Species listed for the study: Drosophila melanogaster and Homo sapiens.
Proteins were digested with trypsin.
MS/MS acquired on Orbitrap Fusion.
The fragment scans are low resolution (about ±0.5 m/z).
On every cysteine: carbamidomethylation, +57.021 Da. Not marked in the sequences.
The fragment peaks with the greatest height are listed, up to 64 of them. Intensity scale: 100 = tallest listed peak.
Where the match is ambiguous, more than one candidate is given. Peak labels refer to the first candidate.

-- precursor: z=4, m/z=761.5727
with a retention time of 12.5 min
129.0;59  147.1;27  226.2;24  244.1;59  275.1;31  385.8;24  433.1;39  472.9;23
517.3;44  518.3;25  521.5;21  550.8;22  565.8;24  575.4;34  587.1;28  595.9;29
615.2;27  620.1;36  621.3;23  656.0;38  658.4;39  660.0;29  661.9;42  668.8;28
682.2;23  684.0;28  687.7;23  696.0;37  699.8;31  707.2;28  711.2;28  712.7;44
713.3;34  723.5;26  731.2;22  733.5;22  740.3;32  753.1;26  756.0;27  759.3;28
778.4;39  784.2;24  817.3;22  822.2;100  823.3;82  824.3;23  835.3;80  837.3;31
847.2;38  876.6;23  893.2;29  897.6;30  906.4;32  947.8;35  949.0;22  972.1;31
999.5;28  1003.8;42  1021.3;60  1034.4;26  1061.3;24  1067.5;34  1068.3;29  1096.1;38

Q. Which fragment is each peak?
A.
147.1,y1
244.1,y2
778.4,y7
835.3,y8
906.4,y9
847.2,y15++
897.6,y16++
947.8,y17++
275.1,b4++
620.1,b5
707.2,b6
822.2,b7
893.2,b8
1021.3,b9
575.4,b10++
733.5,b13++
713.3,b18+++
756.0,b20+++
129.0,y1-H2O
817.3,y8-H2O

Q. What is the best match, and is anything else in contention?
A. DRNYASDAQQTTNHM(ox)NCNAGGYNAEPK
Est. probability: 99%